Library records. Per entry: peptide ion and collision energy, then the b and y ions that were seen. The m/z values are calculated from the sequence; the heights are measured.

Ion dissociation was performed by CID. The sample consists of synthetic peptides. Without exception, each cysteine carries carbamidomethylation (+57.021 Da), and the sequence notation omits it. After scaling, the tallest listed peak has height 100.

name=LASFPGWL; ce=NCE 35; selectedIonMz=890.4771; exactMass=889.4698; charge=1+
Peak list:
318.181   4.0 y(2) | 472.255   100.0 y(4) | 573.303   2.0 b(6) | 619.324   11.0 y(5) |
706.356   6.0 y(6) | 759.382   36.0 b(7)

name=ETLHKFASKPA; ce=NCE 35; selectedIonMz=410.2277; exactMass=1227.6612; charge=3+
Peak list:
310.674   25.0 y(6)^2 | 374.721   100.0 y(7)^2 | 443.251   50.0 y(8)^2 | 473.272   50.0 y(5) |
499.793   25.0 y(9)^2

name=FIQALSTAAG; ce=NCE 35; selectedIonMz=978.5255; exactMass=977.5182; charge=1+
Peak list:
460.255   2.0 b(4) | 573.340   7.0 b(5) | 660.372   4.0 b(6) | 718.373   2.0 y(8) |
761.419   5.0 b(7) | 831.457   2.0 y(9) | 832.456   54.0 b(8) | 903.493   100.0 b(9)

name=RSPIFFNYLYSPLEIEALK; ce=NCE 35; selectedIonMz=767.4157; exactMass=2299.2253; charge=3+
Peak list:
331.234   3.0 y(3) | 374.711   2.0 b(6)^2 | 431.732   2.0 b(7)^2 | 454.277   3.0 b(4) |
456.774   20.0 y(8)^2 | 460.277   6.0 y(4) | 500.290   25.0 y(9)^2 | 513.264   54.0 b(8)^2 |
569.806   43.0 b(9)^2 | 573.361   13.0 y(5) | 581.821   21.0 y(10)^2 | 601.346   5.0 b(5) |
638.363   10.0 y(11)^2 | 651.338   100.0 b(10)^2 | 694.854   65.0 b(11)^2 | 702.403   7.0 y(6) |
719.895   3.0 y(12)^2 | 743.380   3.0 b(12)^2 | 748.414   5.0 b(6) | 799.922   3.0 b(13)^2 |
815.487   4.0 y(7) | 850.451   2.0 y(14)^2 | 862.457   12.0 b(7) | 864.443   11.0 b(14)^2 |
912.540   65.0 y(8) | 920.985   10.0 b(15)^2 | 923.985   1.0 y(15)^2 | 985.507   8.0 b(16)^2 |
999.572   78.0 y(9) | 1021.025   8.0 b(17)^2 | 1025.520   28.0 b(8) | 1029.053   1.0 y(17)^2 |
1077.567   30.0 b(18)^2 | 1138.604   23.0 b(9) | 1162.635   63.0 y(10) | 1275.719   7.0 y(11) |
1301.668   7.0 b(10) | 1388.700   4.0 b(11)

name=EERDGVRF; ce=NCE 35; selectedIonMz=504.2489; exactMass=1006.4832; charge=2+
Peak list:
166.086   2.3 y(1) | 322.187   5.7 y(2) | 375.206   29.9 y(6)^2 | 415.194   4.6 b(3) |
421.256   39.1 y(3) | 439.728   100.0 y(7)^2 | 478.277   39.1 y(4) | 530.221   26.4 b(4) |
587.242   1.1 b(5) | 593.304   8.0 y(5) | 686.310   3.4 b(6)

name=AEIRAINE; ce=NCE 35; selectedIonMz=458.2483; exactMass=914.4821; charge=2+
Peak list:
148.060   13.0 y(1) | 201.087   20.0 b(2) | 262.103   60.0 y(2) | 314.171   5.0 b(3) |
327.700   2.0 b(6)^2 | 358.208   3.0 y(6)^2 | 375.187   5.0 y(3) | 384.722   16.0 b(7)^2 |
422.730   3.0 y(7)^2 | 446.225   6.0 y(4) | 470.272   8.0 b(4) | 541.309   7.0 b(5) |
602.326   14.0 y(5) | 654.393   100.0 b(6) | 715.410   38.0 y(6) | 768.436   44.0 b(7)

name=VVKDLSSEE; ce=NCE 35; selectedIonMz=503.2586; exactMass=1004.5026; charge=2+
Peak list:
148.060   4.1 y(1) | 199.144   24.7 b(2) | 277.103   5.5 y(2) | 327.239   2.7 b(3) |
364.135   9.6 y(3) | 365.211   1.4 b(7)^2 | 429.732   9.6 b(8)^2 | 442.266   2.7 b(4) |
451.167   27.4 y(4) | 453.724   2.7 y(8)^2 | 555.350   30.1 b(5) | 564.251   4.1 y(5) |
642.382   13.7 b(6) | 679.278   15.1 y(6) | 729.414   11.0 b(7) | 807.373   100.0 y(7) |
858.457   27.4 b(8) | 906.441   5.5 y(8)

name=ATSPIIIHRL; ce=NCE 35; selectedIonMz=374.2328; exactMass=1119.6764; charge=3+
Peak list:
144.605   4.0 y(2)^2 | 173.092   9.0 b(2) | 425.262   2.0 y(3) | 431.287   14.0 y(7)^2 |
474.803   100.0 y(8)^2 | 525.327   8.0 y(9)^2 | 538.346   1.0 y(4)

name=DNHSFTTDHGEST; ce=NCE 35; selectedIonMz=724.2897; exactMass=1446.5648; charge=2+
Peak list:
367.136   3.0 b(3) | 454.168   3.0 b(4) | 528.213   18.0 b(9)^2 | 530.221   15.0 y(5) |
541.225   1.0 y(10)^2 | 556.723   13.0 b(10)^2 | 601.237   6.0 b(5) | 609.755   3.0 y(11)^2 |
621.245   100.0 b(11)^2 | 645.247   9.0 y(6) | 664.761   87.0 b(12)^2 | 666.776   3.0 y(12)^2 |
702.284   20.0 b(6) | 746.295   7.0 y(7) | 803.332   5.0 b(7) | 847.343   10.0 y(8) |
918.359   26.0 b(8) | 994.411   7.0 y(9) | 1055.418   10.0 b(9) | 1081.443   8.0 y(10) |
1112.439   2.0 b(10) | 1241.482   2.0 b(11)

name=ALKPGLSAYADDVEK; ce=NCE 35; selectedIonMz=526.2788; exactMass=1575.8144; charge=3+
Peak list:
157.115   4.0 b(3)^2 | 185.128   5.0 b(2) | 276.155   3.0 y(2) | 313.223   5.0 b(3) |
334.211   7.0 b(7)^2 | 338.661   8.0 y(6)^2 | 369.729   19.0 b(8)^2 | 375.224   2.0 y(3) |
420.193   54.0 y(7)^2 | 451.261   32.0 b(9)^2 | 455.711   22.0 y(8)^2 | 486.779   15.0 b(10)^2 |
490.251   6.0 y(4) | 499.227   8.0 y(9)^2 | 544.293   4.0 b(11)^2 | 555.769   1.0 y(10)^2 |
580.382   13.0 b(6) | 601.806   2.0 b(12)^2 | 605.278   51.0 y(5) | 632.806   19.0 y(12)^2 |
651.340   3.0 b(13)^2 | 667.414   17.0 b(7) | 676.315   100.0 y(6) | 696.854   38.0 y(13)^2 |
715.862   13.0 b(14)^2 | 738.451   45.0 b(8) | 753.396   3.0 y(14)^2 | 839.378   60.0 y(7) |
901.514   3.0 b(9) | 910.415   6.0 y(8)

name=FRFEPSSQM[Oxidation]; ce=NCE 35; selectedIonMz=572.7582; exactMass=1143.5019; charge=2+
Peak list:
166.053   6.0 y(1) | 294.112   8.0 y(2) | 304.177   10.0 b(2) | 381.144   11.0 y(3) |
382.690   2.0 b(6)^2 | 426.206   1.0 b(7)^2 | 451.245   6.0 b(3) | 468.176   4.0 y(4) |
490.235   8.0 b(8)^2 | 565.229   85.0 y(5) | 580.288   100.0 b(4) | 677.341   11.0 b(5) |
694.271   2.0 y(6) | 764.373   21.0 b(6) | 841.340   9.0 y(7) | 851.405   19.0 b(7) |
979.463   43.0 b(8)

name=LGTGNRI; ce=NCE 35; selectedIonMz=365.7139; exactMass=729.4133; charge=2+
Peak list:
132.102   44.8 y(1) | 171.113   13.8 b(2) | 288.203   3.4 y(2) | 300.167   13.8 b(6)^2 |
309.172   1.7 y(6)^2 | 329.182   3.4 b(4) | 560.315   25.9 y(5) | 599.326   100.0 b(6) |
617.337   3.4 y(6)